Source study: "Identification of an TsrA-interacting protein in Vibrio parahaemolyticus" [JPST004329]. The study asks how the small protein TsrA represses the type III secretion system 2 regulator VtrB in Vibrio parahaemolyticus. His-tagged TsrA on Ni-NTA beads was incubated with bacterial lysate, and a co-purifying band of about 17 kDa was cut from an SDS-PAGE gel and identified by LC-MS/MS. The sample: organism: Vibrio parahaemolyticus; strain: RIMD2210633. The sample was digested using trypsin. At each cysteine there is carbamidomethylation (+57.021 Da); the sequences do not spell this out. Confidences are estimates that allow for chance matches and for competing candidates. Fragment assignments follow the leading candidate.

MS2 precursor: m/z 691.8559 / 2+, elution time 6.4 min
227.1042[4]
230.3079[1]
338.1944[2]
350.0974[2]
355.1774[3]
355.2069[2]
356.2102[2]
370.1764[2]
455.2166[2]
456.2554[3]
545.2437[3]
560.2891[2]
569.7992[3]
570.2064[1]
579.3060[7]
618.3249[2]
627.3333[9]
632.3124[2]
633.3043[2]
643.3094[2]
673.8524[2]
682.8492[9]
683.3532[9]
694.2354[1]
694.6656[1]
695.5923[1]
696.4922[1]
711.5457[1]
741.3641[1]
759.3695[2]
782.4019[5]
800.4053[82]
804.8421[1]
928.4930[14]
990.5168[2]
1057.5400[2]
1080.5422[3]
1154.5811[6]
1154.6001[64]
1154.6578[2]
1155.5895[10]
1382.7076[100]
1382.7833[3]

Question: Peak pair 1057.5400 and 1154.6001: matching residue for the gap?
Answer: With a residue mass of 97.0528, proline (P) matches the gap of 97.0601.

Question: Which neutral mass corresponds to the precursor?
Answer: 1381.697 Da; that is (m/z − 1.00728) times 2.

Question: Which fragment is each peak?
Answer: 632.3124 y6, 800.4053 y8 +PA, 928.4930 y9 +K, 1057.5400 y10 +E, 1154.6001 y11 +P, 627.3333 y12^2+ +V, 455.2166 b4, 782.4019 y8-H2O, 618.3249 y12-H2O^2+, 682.8492 precursor-H2O^2+, 683.3532 precursor-NH3^2+, 1382.7076 precursor, 227.1042 internal PE

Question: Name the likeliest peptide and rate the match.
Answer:
- EVPEKPAANASNR (99%)

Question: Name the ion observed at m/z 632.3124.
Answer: Assignment for m/z 632.3124: y6, i.e. the last 6 residues (ANASNR), charge 1+.

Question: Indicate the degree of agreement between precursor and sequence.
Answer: Theoretical m/z = 691.8548, thus error = +1.6 ppm.